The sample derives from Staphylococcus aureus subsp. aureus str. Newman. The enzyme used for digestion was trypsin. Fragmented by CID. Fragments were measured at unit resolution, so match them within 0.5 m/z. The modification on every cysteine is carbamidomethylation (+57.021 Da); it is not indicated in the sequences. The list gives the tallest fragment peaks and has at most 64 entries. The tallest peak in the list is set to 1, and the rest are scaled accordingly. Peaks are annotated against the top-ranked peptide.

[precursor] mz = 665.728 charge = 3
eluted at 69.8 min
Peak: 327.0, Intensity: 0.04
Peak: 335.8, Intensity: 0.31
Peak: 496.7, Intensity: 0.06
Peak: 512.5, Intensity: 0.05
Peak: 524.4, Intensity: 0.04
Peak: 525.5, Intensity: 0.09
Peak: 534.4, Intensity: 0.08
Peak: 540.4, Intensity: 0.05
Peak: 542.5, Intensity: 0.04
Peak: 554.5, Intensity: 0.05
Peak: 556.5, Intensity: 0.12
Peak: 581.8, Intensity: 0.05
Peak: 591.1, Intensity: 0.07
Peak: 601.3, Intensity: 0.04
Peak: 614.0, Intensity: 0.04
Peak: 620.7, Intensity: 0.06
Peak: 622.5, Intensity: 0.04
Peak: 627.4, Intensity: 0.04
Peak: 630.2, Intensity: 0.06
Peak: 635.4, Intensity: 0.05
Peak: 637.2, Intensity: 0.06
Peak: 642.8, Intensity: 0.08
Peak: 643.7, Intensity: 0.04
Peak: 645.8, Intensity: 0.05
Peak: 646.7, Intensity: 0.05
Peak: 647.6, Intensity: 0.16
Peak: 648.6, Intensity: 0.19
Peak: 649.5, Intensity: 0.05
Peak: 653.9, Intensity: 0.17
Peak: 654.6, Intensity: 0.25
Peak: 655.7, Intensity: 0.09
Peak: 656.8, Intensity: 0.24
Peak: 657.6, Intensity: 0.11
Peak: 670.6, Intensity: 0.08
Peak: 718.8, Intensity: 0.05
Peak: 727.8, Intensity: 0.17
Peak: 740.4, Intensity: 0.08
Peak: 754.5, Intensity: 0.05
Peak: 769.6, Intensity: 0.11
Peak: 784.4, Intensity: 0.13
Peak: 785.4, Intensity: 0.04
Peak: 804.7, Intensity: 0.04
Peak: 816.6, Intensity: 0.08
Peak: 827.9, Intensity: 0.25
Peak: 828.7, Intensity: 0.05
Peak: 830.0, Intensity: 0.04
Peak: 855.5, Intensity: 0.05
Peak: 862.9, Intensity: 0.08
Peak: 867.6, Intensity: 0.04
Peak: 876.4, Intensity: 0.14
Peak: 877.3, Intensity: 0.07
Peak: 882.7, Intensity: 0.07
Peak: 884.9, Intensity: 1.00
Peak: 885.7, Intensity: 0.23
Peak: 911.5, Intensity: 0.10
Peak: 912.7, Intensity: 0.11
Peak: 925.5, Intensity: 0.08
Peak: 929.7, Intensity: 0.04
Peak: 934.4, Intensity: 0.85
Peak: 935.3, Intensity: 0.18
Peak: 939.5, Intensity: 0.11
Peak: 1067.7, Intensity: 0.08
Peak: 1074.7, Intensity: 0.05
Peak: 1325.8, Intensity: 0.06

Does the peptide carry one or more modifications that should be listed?
No modification to report.

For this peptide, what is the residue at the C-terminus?
That is arginine (R).

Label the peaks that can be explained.
335.8 (y5^2+); 670.6 (y5); 727.8 (b13^2+ or y12^2+); 784.4 (b7); 827.9 (y14^2+); 884.9 (y15^2+); 911.5 (b16^2+); 925.5 (y16-17^2+ or y16-18^2+); 934.4 (y16^2+); 1325.8 (b12)

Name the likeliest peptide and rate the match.
KVNSLEIVTLLDKPNRR
Estimated probability: 0.99